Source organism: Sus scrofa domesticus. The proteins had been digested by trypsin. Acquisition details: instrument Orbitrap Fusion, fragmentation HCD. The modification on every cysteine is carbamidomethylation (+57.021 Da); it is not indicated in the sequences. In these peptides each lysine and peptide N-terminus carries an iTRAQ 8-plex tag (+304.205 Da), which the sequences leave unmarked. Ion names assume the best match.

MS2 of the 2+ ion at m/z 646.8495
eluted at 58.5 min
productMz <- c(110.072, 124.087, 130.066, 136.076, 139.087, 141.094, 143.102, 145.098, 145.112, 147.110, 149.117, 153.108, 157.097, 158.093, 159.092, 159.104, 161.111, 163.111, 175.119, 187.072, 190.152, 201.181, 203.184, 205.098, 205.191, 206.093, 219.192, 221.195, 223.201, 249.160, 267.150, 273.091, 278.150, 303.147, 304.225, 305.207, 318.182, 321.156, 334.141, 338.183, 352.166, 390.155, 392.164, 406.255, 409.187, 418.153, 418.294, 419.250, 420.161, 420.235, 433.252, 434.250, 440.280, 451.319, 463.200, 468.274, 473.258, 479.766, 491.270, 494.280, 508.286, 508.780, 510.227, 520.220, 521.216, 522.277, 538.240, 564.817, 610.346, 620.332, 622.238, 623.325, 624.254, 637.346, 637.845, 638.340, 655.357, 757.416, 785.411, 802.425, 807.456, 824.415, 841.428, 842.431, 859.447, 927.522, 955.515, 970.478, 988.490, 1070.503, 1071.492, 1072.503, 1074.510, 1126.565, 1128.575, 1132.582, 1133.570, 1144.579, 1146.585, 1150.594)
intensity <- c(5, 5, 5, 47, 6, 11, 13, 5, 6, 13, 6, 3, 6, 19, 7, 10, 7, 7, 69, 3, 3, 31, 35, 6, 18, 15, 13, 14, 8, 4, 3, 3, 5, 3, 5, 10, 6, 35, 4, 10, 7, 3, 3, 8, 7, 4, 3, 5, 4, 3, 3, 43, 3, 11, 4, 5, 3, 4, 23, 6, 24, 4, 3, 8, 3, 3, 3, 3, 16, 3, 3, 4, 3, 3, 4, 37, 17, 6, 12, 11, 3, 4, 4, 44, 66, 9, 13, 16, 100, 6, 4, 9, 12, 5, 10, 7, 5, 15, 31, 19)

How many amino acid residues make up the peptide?
The peptide has 8 residues.

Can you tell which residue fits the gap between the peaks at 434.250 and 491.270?
Here the gap is 57.020, a match for glycine (G) with its residue mass of 57.021.

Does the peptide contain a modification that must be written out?
No modifications to list.

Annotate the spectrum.
y1 +R 175.119
y2 +Y 338.183
y4 +GL 508.286
y5 +F 655.357
y6 +F 802.425
y7 +G 859.447
b1 +E 434.250
b2 +G 491.270
b3 +F 638.340
b4 +F 785.411
b5 +G 842.431
b6 +L 955.515
y1-NH3 158.093
y2-NH3 321.156
y3-H2O 433.252
b2-H2O 473.258
b3-H2O 620.332
b5-H2O 824.415
a1 406.255
a3 610.346
a4 757.416
a6 927.522
parent-H2O^2 637.845
internal GF 205.098
internal FGL 318.182
internal GFF 352.166
internal GFFG 409.187
immonium Y 136.076

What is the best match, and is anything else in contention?
EGFFGLYR (confidence 99%)